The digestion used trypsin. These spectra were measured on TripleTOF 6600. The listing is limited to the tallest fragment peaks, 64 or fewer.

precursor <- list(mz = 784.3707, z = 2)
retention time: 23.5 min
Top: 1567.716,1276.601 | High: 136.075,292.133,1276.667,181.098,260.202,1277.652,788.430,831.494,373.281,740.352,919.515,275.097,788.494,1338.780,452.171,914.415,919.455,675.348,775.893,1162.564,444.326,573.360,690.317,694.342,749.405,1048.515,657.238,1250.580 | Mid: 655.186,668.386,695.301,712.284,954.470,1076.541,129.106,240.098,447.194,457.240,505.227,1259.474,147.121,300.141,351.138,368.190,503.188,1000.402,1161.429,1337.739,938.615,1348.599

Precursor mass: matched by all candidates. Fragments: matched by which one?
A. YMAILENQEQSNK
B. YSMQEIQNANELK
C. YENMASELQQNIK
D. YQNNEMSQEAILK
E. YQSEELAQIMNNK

D - YQNNEMSQEAILK. b and y ions matched: 0 for A, 0 for B, 0 for C, 7 for D and 2 for E.

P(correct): 0.99
Annotation: y3 = 373.281 | y4 = 444.326 | y5 = 573.360 | y9 = 1048.515 | y10 = 1162.564 | y11 = 1276.601 | b2 = 292.133 | y12-NH3^2 = 694.342 | b4-NH3 = 503.188 | Imm-Y = 136.075